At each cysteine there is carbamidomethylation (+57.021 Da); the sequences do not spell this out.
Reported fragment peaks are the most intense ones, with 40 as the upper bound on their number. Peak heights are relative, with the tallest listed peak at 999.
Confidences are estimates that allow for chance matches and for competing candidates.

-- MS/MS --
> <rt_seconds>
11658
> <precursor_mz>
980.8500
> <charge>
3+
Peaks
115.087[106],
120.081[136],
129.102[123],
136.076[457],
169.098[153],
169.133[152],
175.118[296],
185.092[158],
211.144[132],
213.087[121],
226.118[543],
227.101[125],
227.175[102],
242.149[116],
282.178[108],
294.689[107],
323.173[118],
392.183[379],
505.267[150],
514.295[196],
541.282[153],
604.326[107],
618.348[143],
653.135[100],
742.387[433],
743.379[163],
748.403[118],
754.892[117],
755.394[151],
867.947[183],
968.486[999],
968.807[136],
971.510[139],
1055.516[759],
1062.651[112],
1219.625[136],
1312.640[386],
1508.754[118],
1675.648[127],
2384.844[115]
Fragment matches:
175.118,y1 +R
514.295,y4 +PLE
323.173,y5(2+) +M
742.387,y6 +P
968.486,y8 +PE
1055.516,y9 +S
1312.640,y12 +GSL
1508.754,y14 +PV
754.892,y14(2+)
392.183,b3 +YLD
505.267,b4 +L
618.348,b5 +L
169.098,int(PA)
185.092,int(SP)
211.144,int(PL)
226.118,int(PQ)
227.101,int(PE)
227.175,int(LL)
120.081,Imm-F
136.076,Imm-Y
755.394,y14(2+) isotope
Possible identities:
#1 YLDLLVSSPAFPQPVGSLSPEPMPLER isolated at M+1 (0.80)
#2 YLDLLVSSPAFPQ[Deamidated]PVGSLSPEPMPLER (0.10)
The 1 Da shift has two readings: isotope or deamidation.
Species: Homo sapiens

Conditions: Biological source: Homo sapiens. The sample: material: prostate tissue, formalin-fixed paraffin-embedded; method: Super-SILAC spike-in standard, SAX fractionation, Q Exactive; extract: whole cell protein extract, FASP digest. The proteins were cleaved with trypsin. Fragmentation type: HCD.